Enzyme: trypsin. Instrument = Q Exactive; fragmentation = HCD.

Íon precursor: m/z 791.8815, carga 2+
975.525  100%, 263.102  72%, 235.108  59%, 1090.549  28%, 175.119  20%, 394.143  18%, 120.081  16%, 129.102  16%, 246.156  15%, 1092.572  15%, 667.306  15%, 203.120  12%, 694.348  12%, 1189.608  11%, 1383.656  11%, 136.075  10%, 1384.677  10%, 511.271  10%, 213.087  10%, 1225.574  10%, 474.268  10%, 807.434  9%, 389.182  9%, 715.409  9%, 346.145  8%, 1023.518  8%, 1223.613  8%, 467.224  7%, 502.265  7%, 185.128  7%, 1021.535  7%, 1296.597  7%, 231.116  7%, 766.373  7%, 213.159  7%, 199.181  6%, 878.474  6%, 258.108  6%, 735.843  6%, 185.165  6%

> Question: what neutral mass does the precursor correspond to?
Using (m/z − 1.00728) × 2, the mass is 1581.748 Da.

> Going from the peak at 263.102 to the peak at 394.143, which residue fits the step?
They sit 131.041 apart, and that matches methionine (M) (residue mass 131.040).

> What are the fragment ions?
175.119 is y1+ +R | 246.156 is y2+ +A | 474.268 is y4+ +VE | 715.409 is y6+ +QI | 878.474 is y7+ +Y | 975.525 is y8+ +P | 1090.549 is y9+ +D | 263.102 is b2+ +DF | 394.143 is b3+ +M | 235.108 is a2+ | 185.165 is internal-IV-CO | 203.120 is internal-MV-CO | 213.087 is internal-DP | 213.159 is internal-IV | 231.116 is internal-MV | 346.145 is internal-MVD | 389.182 is internal-PYQ | 502.265 is internal-PYQI | 120.081 is imm. F | 136.075 is imm. Y

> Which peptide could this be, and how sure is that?
* DFMVDPYQIVEAR (prob. 0.99)

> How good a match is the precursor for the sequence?
The error is -0.8 ppm relative to the theoretical m/z of 791.8821.

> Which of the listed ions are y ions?
y1, y2, y4, y6, y7, y8 and y9.

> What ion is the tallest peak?
m/z 975.525, ion y8+, the last 8 residues (PYQIVEAR), charge 1+.